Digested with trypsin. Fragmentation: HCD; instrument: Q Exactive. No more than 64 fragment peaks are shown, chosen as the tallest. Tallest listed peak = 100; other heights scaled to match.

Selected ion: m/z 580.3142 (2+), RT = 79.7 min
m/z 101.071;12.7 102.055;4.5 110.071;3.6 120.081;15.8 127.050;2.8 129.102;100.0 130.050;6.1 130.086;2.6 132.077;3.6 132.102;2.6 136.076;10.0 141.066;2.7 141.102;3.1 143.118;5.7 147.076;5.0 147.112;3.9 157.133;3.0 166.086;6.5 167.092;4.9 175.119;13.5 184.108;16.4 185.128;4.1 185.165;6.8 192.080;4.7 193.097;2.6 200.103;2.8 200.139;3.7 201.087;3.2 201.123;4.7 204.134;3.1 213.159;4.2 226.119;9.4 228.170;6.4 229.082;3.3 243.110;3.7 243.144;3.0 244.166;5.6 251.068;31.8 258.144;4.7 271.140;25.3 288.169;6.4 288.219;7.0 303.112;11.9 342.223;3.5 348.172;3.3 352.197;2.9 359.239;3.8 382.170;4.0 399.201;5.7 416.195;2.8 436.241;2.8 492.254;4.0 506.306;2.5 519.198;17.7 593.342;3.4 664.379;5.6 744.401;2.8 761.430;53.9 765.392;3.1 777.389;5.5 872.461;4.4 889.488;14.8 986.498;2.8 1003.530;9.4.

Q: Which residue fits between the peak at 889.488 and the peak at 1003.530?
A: Gap of 114.042 observed, consistent with residue mass 114.043 for asparagine (N).

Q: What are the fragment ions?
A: 175.119 is y1 +R; 359.239 is y3 +AI; 506.306 is y4 +F; 593.342 is y5 +S; 664.379 is y6 +A; 761.430 is y7 +P; 889.488 is y8 +Q; 1003.530 is y9 +N; 271.140 is b2 +(+57.02)-VN; 399.201 is b3 +Q; 288.169 is y5-H2O²⁺; 744.401 is y7-NH3; 872.461 is y8-NH3; 436.241 is y8-H2O²⁺; 986.498 is y9-NH3; 382.170 is b3-NH3; 129.102 is a1; 243.144 is a2; 157.133 is AI-CO internal; 185.128 is AI internal; 226.119 is QP internal; 243.110 is NQ internal; 101.071 is imm(Q); 120.081 is imm(F)

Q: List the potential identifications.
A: {"(+57.02)-VNQPASFAIR": "85%"}